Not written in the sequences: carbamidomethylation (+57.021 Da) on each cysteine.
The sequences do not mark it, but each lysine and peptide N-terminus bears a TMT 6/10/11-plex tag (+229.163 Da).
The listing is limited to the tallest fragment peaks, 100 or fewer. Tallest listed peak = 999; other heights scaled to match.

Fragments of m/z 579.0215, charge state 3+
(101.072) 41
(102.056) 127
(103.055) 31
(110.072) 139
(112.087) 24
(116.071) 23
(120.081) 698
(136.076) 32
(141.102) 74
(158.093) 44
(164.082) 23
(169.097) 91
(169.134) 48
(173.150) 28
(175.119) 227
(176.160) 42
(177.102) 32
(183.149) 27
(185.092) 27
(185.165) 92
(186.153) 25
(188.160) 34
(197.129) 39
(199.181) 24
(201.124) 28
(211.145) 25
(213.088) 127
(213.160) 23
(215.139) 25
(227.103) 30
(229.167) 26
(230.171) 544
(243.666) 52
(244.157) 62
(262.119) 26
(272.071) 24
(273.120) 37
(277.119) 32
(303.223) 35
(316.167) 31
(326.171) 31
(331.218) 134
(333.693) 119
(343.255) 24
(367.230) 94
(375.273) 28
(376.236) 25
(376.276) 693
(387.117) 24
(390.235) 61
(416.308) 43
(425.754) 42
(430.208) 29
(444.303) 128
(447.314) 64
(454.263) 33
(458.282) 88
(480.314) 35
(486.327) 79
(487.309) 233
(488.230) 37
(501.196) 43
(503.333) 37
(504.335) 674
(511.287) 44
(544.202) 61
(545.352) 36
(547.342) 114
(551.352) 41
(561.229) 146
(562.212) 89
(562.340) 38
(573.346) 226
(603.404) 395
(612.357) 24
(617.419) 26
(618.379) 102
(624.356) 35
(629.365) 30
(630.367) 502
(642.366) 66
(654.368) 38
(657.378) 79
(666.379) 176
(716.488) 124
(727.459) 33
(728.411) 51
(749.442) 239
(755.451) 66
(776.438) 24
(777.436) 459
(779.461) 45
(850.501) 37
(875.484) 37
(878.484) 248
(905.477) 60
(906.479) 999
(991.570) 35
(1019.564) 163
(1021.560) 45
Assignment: TIEGFEILVQK 0.99
Modified residues: only the fixed ones
Formula: C75[13C]8H137N15[15N]2O22
Calculated monoisotopic mass: 1734.0333 Da
Precursor mass error: +5.4 ppm
Share of listed intensity explained: 65%
Cleavages seen: 10 of 10
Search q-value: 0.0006
Taxon: Mus musculus
Order taken from the database: none
Peaks accounted for: 101.07 immonium Q, 102.06 immonium E, 120.08 immonium F, 185.17 int. LV-CO, 213.16 int. LV, 230.17 intact tag, 244.16 y(2)-NH3++, 277.12 int. FE, 303.22 a(1), 331.22 b(1), 376.28 y(1), 416.31 a(2), 444.30 b(2), 486.33 y(2)-H2O, 487.31 y(2)-NH3, 504.34 y(2), 545.35 a(3), 573.35 b(3), 603.40 y(3), 612.36 b(4)-H2O, 630.37 b(4), 716.49 y(4), 749.44 a(5), 777.44 b(5), 878.48 a(6), 906.48 b(6), 991.57 a(7), 1019.56 b(7)
Another precursor seems to contribute: ALQDAFLAIDAK/3 at m/z 578.68, with 447.31 y(2), 562.34 y(3), 657.38 b(4), 728.41 b(5), 875.48 b(6)

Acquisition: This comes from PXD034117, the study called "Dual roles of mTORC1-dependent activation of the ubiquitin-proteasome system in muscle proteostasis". In terms of species, the sample is from Mus musculus. Experimental condition: material: skeletal muscle. The protease here was trypsin. Acquisition was done on Q Exactive HF.